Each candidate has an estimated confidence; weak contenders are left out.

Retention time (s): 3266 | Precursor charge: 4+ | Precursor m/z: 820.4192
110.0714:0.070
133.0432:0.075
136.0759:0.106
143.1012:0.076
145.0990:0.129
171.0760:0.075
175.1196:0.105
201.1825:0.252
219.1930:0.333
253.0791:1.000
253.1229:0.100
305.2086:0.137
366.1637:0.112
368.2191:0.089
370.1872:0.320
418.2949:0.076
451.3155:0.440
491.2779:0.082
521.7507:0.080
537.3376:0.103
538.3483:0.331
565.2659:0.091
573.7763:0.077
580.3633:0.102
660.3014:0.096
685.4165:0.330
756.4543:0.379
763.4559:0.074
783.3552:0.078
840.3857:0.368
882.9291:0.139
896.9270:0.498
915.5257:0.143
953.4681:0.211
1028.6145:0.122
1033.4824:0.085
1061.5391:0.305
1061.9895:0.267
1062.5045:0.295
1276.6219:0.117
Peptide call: [iTRAQ8plex]-ADQELAMYSHDNIIC[Carbamidomethyl]GITSVAFSK[iTRAQ8plex] (highly likely, 90%)
Elemental formula: C129[13C]14H228N36[15N]2O45S2; Theoretical neutral mass: 3277.6573 Da; Precursor error: -2.9 ppm; Cleavages seen: 11 of 23; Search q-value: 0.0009; Measured neutral mass: 3277.648 Da
Explained peaks:
immonium H: 110.07
immonium C(cam): 133.04
immonium Y: 136.08
y1: 451.32
b2: 491.28
y2: 538.35
y3: 685.42
y4: 756.45
b11 2+: 783.36
b12 2+: 840.39
b13 2+: 896.93
b14 2+: 953.47
b15 2+: 1033.48
b16 2+: 1061.99

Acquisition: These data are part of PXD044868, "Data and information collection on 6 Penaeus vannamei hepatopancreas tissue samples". The sample was taken from Penaeus vannamei. Recorded for this sample: material: hepatopancreas; treatment: white spot syndrome virus infection; time: 12 h post infection. Digest: trypsin. The spectra were recorded on Q Exactive HF.